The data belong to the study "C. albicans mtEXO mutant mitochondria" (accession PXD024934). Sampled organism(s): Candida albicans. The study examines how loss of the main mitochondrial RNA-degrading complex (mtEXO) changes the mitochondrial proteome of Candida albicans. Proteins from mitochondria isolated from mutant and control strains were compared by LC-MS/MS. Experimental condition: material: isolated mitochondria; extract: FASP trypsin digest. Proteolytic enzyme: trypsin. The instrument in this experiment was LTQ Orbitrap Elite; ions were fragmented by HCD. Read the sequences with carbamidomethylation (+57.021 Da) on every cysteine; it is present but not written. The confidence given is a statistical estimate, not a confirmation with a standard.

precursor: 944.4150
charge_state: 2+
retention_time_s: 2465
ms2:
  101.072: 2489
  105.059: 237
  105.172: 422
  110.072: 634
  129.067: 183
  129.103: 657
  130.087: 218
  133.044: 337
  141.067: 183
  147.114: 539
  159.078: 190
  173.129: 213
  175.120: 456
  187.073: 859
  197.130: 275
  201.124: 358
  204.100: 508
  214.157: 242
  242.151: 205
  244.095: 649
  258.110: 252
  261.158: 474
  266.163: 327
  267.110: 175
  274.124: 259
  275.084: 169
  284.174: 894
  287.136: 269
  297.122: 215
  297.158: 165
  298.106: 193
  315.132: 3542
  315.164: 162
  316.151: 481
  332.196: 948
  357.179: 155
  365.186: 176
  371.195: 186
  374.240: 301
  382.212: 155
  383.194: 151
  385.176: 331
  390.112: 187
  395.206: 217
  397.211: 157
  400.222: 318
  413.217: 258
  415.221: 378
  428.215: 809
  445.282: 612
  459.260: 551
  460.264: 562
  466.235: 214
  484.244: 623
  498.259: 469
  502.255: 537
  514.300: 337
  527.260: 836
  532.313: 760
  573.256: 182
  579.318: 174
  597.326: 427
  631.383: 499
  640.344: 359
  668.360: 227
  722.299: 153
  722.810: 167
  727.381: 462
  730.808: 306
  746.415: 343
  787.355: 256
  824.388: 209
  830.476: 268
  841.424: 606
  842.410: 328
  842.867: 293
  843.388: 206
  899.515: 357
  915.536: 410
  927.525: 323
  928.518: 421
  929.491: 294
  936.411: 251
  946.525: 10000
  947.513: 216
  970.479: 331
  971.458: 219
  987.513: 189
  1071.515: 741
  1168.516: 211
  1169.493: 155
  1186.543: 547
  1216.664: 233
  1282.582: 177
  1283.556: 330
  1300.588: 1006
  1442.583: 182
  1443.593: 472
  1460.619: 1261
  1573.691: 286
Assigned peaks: 147.114: y1, 284.174: y2, 413.217: y3, 527.260: y4, 640.344: y5, 727.381: y6, 841.424: y7, 1071.515: y9, 1186.543: y10, 1300.588: y11, 1460.619: y12, 730.808: y12++, 1573.691: y13, 787.355: y13++, 187.073: b2, 315.132: b3, 428.215: b4, 129.103: y1-H2O, 130.087: y1-NH3, 266.163: y2-H2O, 395.206: y3-H2O, 824.388: y7-NH3, 1282.582: y11-H2O, 1283.556: y11-NH3, 1443.593: y12-NH3, 722.299: y12-NH3++, 842.867: y14-NH3++, 297.122: b3-H2O, 298.106: b3-NH3, 159.078: a2, 287.136: a3, 400.222: a4, 357.179: int. DQL, 390.112: int. CND, 101.072: Imm-Q, 110.072: Imm-H, 133.044: Imm-C(cam)
Proposed peptides: {"ADQLCNDTENSLNEHK": "99%"}
Modifications: only the fixed ones | Molecular formula: C74H118N24O32S | Matched intensity: 42% | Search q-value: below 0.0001 | Taxon: Candida albicans | Observed mass: 1886.815 Da | Order not fixed by the main ion series: A1-D2, T8-E9